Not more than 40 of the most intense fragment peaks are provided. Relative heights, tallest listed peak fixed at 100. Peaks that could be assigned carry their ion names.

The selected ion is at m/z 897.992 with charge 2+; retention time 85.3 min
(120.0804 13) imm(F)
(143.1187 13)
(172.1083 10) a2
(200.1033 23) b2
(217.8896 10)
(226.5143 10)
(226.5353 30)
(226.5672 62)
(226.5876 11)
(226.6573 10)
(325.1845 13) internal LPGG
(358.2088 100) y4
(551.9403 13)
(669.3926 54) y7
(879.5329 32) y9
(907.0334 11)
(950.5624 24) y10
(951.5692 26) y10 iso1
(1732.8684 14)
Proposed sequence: QAGINFDVAPIPTLPGGK
Reliability: probable
PTMs: none
Formula: C82H131N21O24
Explained intensity: 62%
Cleavages seen: 5 of 17
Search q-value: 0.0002
Protein match: Carbohydrate ABC transporter substrate-binding protein, CUT1 family (SAMN02745226_01831, A0A1M7TCI3)

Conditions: The sample derives from Fervidobacterium gondwanense DSM 13020. Sample details: strain: DSM 13020; genome: CP126501. Protease used: trypsin. Measurements were performed with Orbitrap Exploris 480 as the instrument.